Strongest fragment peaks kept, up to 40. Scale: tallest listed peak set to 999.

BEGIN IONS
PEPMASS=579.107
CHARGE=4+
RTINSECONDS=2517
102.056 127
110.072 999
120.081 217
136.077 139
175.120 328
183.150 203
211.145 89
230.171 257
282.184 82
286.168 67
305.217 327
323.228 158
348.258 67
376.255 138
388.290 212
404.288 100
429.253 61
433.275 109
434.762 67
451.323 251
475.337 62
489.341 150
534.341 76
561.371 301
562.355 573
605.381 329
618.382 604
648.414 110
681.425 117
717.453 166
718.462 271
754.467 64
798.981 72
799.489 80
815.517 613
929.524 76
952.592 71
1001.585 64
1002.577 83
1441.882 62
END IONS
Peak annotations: 110.07 -> imm H, 815.52 -> y(7), 618.38 -> b(3), 605.38 -> y(5), 175.12 -> y(1), 305.22 -> cleaved tag, 718.46 -> y(6), 120.08 -> imm F, 183.15 -> internal PL-CO, 717.45 -> b(4), 489.34 -> b(2), 376.26 -> b(1), 102.06 -> imm E, 681.43 -> b(7)++, 211.15 -> internal PL, 282.18 -> internal PLA, 799.49 -> y(11)++ M+1, 534.34 -> y(4), 929.52 -> b(6), 798.98 -> y(11)++, 952.59 -> y(8), 348.26 -> a(1), 429.25 -> internal PLAF
Suggested sequence: [TMTpro]-ALEVPDK[TMTpro]HPLAFVIR - 0.99
Calculated mass: 2312.3866 Da | Explained intensity: 66% | Bonds covered: 11 of 14 | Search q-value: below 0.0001 | Protein match: Large ribosomal subunit protein uL30-like 1 (Rpl7l1, Q9D8M4) | Location: 78-92 | Protein's organism: Mus musculus | Order not fixed by the main ion series: P5-D6, F12-I14

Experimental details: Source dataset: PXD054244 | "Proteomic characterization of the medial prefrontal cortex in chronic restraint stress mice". The sample originates from Mus musculus. Recorded for this sample: material: medial prefrontal cortex. The digest was prepared with trypsin. The instrument was Orbitrap Fusion Lumos.